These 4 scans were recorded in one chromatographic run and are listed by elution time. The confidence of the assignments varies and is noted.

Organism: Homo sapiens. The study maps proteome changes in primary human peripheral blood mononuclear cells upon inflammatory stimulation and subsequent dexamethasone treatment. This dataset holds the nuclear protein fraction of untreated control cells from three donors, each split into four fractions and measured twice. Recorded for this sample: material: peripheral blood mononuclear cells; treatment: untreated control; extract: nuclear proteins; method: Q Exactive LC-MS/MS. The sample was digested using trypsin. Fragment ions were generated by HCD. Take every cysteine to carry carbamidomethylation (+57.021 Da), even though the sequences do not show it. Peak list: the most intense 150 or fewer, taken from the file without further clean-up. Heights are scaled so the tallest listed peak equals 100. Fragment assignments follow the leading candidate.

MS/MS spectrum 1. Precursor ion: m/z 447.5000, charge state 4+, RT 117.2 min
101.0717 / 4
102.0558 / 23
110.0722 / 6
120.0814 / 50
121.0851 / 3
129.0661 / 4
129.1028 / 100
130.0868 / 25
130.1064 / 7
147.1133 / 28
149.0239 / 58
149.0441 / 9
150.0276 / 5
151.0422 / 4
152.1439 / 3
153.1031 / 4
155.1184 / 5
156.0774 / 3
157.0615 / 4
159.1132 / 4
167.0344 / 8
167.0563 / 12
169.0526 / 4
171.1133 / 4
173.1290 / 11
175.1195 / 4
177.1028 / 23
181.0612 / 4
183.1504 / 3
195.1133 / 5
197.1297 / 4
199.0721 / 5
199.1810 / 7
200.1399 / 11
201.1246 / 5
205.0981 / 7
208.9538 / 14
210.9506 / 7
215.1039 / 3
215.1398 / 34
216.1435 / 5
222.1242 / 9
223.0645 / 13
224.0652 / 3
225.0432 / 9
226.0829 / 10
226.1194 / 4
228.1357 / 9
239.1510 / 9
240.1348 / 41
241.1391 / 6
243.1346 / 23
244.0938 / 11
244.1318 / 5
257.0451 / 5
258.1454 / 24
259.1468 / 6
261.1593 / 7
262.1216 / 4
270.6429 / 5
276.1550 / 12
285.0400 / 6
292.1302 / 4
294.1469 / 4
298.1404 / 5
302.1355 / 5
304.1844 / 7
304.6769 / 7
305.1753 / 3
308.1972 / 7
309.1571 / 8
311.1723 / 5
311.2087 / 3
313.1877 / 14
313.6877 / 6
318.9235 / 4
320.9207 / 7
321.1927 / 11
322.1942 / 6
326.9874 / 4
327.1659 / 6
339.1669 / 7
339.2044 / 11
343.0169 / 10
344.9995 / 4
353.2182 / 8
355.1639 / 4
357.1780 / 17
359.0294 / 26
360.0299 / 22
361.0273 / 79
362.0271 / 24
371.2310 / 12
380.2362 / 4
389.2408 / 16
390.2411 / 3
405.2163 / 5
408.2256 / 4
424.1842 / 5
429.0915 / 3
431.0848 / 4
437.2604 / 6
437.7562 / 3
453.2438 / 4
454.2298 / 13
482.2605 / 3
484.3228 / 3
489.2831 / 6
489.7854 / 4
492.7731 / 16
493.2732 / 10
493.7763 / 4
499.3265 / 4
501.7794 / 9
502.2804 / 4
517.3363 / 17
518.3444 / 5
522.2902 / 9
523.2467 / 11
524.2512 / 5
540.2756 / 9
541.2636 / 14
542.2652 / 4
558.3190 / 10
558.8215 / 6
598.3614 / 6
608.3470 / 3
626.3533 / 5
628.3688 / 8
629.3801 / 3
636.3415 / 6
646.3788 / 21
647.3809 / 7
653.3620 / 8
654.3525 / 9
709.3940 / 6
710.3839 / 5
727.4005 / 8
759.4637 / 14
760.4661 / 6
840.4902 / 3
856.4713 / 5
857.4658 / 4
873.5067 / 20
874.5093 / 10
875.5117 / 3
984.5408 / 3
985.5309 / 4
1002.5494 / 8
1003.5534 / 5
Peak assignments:
- 147.11: y1+ +K
- 276.16: y2+ +E
- 389.24: y3+ +I
- 517.34: y4+ +K
- 646.38: y5+ +E
- 759.46: y6+ +L
- 380.24: y6++
- 873.51: y7+ +N
- 437.26: y7++
- 1002.55: y8+ +E
- 501.78: y8++
- 558.32: y9++ +L
- 129.10: y1-H2O+
- 130.09: y1-NH3+
- 258.15: y2-H2O+
- 371.23: y3-H2O+
- 499.33: y4-H2O+
- 628.37: y5-H2O+
- 984.54: y8-H2O+
- 985.53: y8-NH3+
- 492.77: y8-H2O++
- 239.15: b2-H2O+
- 240.13: b2-NH3+
- 120.08: b2-H2O++
- 339.20: b3-NH3+
- 453.24: b4-H2O+
- 454.23: b4-NH3+
- 540.28: b5-H2O+
- 541.26: b5-NH3+
- 270.64: b5-H2O++
- 653.36: b6-H2O+
- 654.35: b6-NH3+
- 101.07: a1+
- 302.14: internal VDS
- 339.17: internal LEN-H2O
- 357.18: internal LEN
- 102.06: imm. E
- 130.11: y1-H2O+ isotope
- 241.14: b2-NH3+ isotope
- 259.15: y2-H2O+ isotope
- 390.24: y3+ isotope
- 493.27: y8-H2O++ isotope
- 493.78: y8-H2O++ 2nd isotope
- 502.28: y8++ isotope
- 518.34: y4+ isotope
- 542.27: b5-NH3+ isotope
- 558.82: y9++ isotope
- 647.38: y5+ isotope
- 760.47: y6+ isotope
- 874.51: y7+ isotope
- 875.51: y7+ 2nd isotope
- 1003.55: y8+ isotope
Sequence: QKVDSLLENLEKIEK at M+1
Probability correct: 45%
Other contenders: Q(+0.98)KVDSLLENLEKIEK (confidence 40%)

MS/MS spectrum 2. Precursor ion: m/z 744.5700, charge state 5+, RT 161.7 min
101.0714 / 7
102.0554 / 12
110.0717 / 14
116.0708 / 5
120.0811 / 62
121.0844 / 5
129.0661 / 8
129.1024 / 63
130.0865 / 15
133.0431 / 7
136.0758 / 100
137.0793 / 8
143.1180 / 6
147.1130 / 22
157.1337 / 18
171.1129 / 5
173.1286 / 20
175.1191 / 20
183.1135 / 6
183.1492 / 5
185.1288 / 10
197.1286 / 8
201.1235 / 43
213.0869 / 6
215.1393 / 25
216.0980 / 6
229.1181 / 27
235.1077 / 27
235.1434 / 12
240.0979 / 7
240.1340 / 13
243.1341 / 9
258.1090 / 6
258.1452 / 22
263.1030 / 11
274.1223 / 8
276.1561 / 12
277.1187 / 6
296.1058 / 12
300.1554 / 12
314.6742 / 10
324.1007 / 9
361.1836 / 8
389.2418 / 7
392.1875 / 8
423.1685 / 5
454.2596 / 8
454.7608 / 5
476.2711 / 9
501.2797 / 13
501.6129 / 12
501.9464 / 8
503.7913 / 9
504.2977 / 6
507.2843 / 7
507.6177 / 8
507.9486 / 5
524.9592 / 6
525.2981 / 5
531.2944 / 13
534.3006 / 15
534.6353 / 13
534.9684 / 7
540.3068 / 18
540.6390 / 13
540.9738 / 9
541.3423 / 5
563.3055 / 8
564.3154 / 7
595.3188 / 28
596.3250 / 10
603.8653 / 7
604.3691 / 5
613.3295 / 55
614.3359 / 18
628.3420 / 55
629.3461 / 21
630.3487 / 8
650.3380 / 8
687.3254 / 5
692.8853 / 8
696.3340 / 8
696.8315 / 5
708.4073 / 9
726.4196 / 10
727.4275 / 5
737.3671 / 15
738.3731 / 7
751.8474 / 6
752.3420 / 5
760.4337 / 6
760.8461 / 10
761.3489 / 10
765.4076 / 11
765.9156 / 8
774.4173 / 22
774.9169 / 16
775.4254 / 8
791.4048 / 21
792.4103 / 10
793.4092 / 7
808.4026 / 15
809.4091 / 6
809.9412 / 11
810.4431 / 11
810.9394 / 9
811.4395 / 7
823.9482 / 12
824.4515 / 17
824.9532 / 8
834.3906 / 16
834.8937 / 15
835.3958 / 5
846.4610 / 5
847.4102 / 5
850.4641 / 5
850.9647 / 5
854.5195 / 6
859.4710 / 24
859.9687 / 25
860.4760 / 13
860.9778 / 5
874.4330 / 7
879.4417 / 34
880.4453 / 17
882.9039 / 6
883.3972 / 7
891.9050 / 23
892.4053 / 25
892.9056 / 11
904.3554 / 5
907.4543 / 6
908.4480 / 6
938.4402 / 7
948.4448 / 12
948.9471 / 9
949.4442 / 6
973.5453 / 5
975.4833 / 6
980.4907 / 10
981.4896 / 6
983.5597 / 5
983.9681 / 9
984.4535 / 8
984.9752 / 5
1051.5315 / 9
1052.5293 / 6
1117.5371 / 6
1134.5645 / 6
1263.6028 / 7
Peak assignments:
- 147.11: y1+ +K
- 276.16: y2+ +E
- 389.24: y3+ +L
- 476.27: y4+ +S
- 563.31: y5+ +S
- 650.34: y6+ +S
- 737.37: y7+ +S
- 808.40: y8+ +A
- 243.13: b2+ +EI
- 613.33: b5+ +VRD
- 726.42: b6+ +I
- 854.52: b7+ +K
- 983.56: b8+ +E
- 692.89: b11++ +KLC
- 774.42: b12++ +Y
- 823.95: b13++ +V
- 859.47: b14++ +A
- 129.10: y1-H2O+
- 130.09: y1-NH3+
- 258.15: y2-H2O+
- 595.32: b5-H2O+
- 708.41: b6-H2O+
- 603.87: b10-H2O++
- 765.41: b12-H2O++
- 850.46: b14-H2O++
- 102.06: a1+
- 215.14: a2+
- 300.16: internal ALD
- 423.17: internal CYV
- 101.07: imm. Q
- 120.08: imm. F
- 133.04: imm. C(cam)
- 136.08: imm. Y
- 121.08: imm. F isotope
- 137.08: imm. Y isotope
- 596.33: b5-H2O+ isotope
- 604.37: b10-H2O++ isotope
- 614.34: b5+ isotope
- 727.43: b6+ isotope
- 738.37: y7+ isotope
- 765.92: b12-H2O++ isotope
- 774.92: b12++ isotope
- 775.43: b12++ 2nd isotope
- 809.41: y8+ isotope
- 824.45: b13++ isotope
- 824.95: b13++ 2nd isotope
- 850.96: b14-H2O++ isotope
- 859.97: b14++ isotope
- 860.48: b14++ 2nd isotope
- 860.98: b14++ 3rd isotope
Sequence: EIVRDIKEKLCYVALDFEQEMAMVASSSSLEK
Probability correct: 90%
Monoisotopic mass: 3717.8304 Da

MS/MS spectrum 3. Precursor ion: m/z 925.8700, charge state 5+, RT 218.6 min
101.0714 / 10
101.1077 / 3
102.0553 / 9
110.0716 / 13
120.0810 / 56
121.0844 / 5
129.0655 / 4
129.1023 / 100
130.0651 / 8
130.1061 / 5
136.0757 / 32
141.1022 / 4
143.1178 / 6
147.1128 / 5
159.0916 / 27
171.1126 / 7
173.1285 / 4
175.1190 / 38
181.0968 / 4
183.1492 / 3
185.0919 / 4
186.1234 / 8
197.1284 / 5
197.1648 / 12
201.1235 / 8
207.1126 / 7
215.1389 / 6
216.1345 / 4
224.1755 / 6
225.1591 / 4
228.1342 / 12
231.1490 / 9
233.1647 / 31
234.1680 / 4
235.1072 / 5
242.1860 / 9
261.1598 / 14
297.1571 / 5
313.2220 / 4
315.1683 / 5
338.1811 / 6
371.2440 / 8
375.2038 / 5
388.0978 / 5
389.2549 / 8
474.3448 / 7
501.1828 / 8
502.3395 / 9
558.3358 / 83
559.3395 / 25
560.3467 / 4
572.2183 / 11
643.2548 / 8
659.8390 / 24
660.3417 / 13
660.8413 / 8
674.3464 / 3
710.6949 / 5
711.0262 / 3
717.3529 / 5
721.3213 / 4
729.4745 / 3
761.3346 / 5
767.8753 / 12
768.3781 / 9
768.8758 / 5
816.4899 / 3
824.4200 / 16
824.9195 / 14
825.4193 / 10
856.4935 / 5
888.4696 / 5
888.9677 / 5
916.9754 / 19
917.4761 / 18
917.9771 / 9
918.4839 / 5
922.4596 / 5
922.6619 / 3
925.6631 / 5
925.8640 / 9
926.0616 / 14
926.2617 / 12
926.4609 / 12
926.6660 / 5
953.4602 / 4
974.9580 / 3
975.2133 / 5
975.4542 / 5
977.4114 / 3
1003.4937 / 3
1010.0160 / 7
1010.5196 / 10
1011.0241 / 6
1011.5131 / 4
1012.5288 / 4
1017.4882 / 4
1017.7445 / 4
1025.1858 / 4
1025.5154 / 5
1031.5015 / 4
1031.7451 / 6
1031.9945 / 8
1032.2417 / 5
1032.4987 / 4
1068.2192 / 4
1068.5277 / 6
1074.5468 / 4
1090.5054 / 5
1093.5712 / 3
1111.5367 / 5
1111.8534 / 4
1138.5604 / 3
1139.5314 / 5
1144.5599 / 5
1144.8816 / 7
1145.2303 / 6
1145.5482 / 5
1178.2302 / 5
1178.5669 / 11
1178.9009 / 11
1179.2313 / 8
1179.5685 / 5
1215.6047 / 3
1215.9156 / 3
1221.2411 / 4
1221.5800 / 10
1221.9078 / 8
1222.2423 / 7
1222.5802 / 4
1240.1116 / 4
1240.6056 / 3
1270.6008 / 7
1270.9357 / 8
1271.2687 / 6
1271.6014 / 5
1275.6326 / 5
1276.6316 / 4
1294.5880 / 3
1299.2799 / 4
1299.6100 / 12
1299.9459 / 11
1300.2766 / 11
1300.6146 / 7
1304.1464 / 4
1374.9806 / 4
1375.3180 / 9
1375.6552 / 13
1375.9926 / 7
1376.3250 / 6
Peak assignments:
- 175.12: y1+ +R
- 231.15: y4++ +ASK
- 558.34: y5+ +P
- 659.84: y11++
- 717.35: y12++ +D
- 767.88: y13++ +T
- 824.42: y14++ +L
- 888.47: y15++ +K
- 916.98: y16++ +G
- 1010.02: y17++ +W
- 1138.56: y19++ +EQ
- 1144.56: y28+++
- 1178.23: y29+++ +T
- 1221.24: y30+++ +E
- 1299.28: y32+++ +SF
- 1374.98: y35+++ +GGL
- 242.19: b2+ +KL
- 389.25: b3+ +F
- 502.34: b4+ +I
- 729.47: b7+ +GGL
- 816.49: b8+ +S
- 1093.57: b19++
- 224.18: b2-H2O+
- 225.16: b2-NH3+
- 371.24: b3-H2O+
- 186.12: b3-H2O++
- 101.11: a1+
- 474.34: a4+
- 925.66: precursor^5
- 143.12: internal IG-CO
- 171.11: internal IG
- 173.13: internal LS-CO
- 197.13: internal LT-H2O
- 201.12: internal LS
- 207.11: internal SF-CO
- 215.14: internal LT
- 216.13: internal SK
- 228.13: internal IGG
- 233.16: internal LF-CO
- 235.11: internal SF
- 261.16: internal LF
- 315.17: internal GGLS
- 375.20: internal FIGG
- 101.07: imm. Q
- 102.06: imm. E
- 120.08: imm. F
- 136.08: imm. Y
- 159.09: imm. W
- 121.08: imm. F isotope
- 234.17: internal LF-CO isotope
- 559.34: y5+ isotope
- 560.35: y5+ 2nd isotope
- 660.34: y11++ isotope
- 660.84: y11++ 2nd isotope
- 768.38: y13++ isotope
- 768.88: y13++ 2nd isotope
- 824.92: y14++ isotope
- 825.42: y14++ 2nd isotope
- 888.97: y15++ isotope
- 917.48: y16++ isotope
- 917.98: y16++ 2nd isotope
- 918.48: y16++ 3rd isotope
- 925.86: precursor^5 isotope
- 926.06: precursor^5 2nd isotope
- 926.26: precursor^5 3rd isotope
- 1010.52: y17++ isotope
- 1011.02: y17++ 2nd isotope
- 1178.57: y29+++ isotope
- 1178.90: y29+++ 2nd isotope
- 1179.23: y29+++ 3rd isotope
- 1221.58: y30+++ isotope
- 1221.91: y30+++ 2nd isotope
- 1222.24: y30+++ 3rd isotope
- 1299.61: y32+++ isotope
- 1299.95: y32+++ 2nd isotope
- 1300.28: y32+++ 3rd isotope
- 1375.32: y35+++ isotope
- 1375.66: y35+++ 2nd isotope
- 1375.99: y35+++ 3rd isotope
Sequence: KLFIGGLSFETTEESLRNYYEQWGKLTDCVVMRDPASKR at M+1
Probability correct: 85%
Other contenders: something unlisted (confidence 15%)
Monoisotopic mass: 4623.2890 Da

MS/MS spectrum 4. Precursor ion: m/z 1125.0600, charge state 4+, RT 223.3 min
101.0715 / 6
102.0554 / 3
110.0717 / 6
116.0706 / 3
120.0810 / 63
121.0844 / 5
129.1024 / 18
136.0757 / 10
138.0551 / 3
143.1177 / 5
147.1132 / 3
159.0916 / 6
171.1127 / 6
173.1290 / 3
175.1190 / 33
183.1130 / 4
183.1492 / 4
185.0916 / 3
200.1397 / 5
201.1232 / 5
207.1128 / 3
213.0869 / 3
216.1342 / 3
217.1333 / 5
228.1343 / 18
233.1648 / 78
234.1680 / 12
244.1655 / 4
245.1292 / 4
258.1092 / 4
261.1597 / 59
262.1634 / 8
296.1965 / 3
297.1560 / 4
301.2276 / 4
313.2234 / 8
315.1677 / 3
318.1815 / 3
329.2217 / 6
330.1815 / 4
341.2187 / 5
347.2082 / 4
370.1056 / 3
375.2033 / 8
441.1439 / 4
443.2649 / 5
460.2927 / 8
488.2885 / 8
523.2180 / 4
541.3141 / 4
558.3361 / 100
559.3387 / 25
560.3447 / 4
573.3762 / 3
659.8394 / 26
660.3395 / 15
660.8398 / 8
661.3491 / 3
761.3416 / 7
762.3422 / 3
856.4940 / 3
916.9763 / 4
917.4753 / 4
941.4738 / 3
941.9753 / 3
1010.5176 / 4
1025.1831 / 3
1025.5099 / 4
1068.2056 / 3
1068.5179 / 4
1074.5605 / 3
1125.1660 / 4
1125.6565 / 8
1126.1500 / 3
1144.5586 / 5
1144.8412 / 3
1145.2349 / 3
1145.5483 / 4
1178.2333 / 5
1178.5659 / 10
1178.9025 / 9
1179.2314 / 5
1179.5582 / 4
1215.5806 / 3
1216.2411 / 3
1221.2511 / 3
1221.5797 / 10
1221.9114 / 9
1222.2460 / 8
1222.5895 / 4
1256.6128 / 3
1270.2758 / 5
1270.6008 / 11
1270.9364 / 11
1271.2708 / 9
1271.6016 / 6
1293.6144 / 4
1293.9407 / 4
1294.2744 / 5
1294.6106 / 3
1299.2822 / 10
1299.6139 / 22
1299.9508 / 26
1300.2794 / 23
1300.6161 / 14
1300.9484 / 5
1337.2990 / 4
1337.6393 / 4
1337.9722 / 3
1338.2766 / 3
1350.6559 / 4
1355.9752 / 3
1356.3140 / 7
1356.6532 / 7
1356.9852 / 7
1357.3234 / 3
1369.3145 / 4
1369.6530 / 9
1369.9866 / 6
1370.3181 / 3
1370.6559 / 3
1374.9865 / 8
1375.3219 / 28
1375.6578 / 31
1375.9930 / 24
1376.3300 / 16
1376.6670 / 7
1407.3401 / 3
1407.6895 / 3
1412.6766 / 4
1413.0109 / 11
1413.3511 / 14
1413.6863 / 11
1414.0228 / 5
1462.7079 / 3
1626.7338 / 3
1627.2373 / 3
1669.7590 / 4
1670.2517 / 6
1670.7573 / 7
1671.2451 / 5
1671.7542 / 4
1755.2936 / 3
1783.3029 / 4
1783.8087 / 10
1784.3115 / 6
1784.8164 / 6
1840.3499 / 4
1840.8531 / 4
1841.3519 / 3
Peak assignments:
- 175.12: y1+ +R
- 558.34: y5+
- 659.84: y11++
- 916.98: y16++
- 1144.56: y28+++
- 1178.23: y29+++ +T
- 1221.25: y30+++ +E
- 1270.28: y31+++ +F
- 1299.28: y32+++ +S
- 1355.98: y34+++ +GL
- 1374.99: y35+++ +G
- 1412.68: y36+++ +I
- 261.16: b2+ +LF
- 488.29: b5+ +IGG
- 541.31: y5-NH3+
- 233.16: a2+
- 460.29: a5+
- 143.12: internal IG-CO
- 171.11: internal IG
- 173.13: internal LS-CO
- 183.11: internal LS-H2O
- 185.09: internal DP-CO
- 201.12: internal LS
- 213.09: internal DP
- 216.13: internal SK
- 228.13: internal IGG
- 258.11: internal EQ
- 315.17: internal GGLS
- 318.18: internal FIG
- 341.22: internal IGGL
- 375.20: internal FIGG
- 101.07: imm. Q
- 102.06: imm. E
- 120.08: imm. F
- 136.08: imm. Y
- 159.09: imm. W
- 121.08: imm. F isotope
- 234.17: a2+ isotope
- 262.16: b2+ isotope
- 559.34: y5+ isotope
- 560.34: y5+ 2nd isotope
- 660.34: y11++ isotope
- 660.84: y11++ 2nd isotope
- 917.48: y16++ isotope
- 1178.57: y29+++ isotope
- 1178.90: y29+++ 2nd isotope
- 1179.23: y29+++ 3rd isotope
- 1221.58: y30+++ isotope
- 1221.91: y30+++ 2nd isotope
- 1222.25: y30+++ 3rd isotope
- 1270.60: y31+++ isotope
- 1270.94: y31+++ 2nd isotope
- 1271.27: y31+++ 3rd isotope
- 1299.61: y32+++ isotope
- 1299.95: y32+++ 2nd isotope
- 1300.28: y32+++ 3rd isotope
- 1356.31: y34+++ isotope
- 1356.65: y34+++ 2nd isotope
- 1356.99: y34+++ 3rd isotope
- 1375.32: y35+++ isotope
- 1375.66: y35+++ 2nd isotope
- 1375.99: y35+++ 3rd isotope
- 1413.01: y36+++ isotope
- 1413.35: y36+++ 2nd isotope
- 1413.69: y36+++ 3rd isotope
Sequence: LFIGGLSFETTEESLRNYYEQWGKLTDCVVMRDPASKR at M+1
Probability correct: 85%
Other contenders: something unlisted (confidence 15%)
Monoisotopic mass: 4495.1941 Da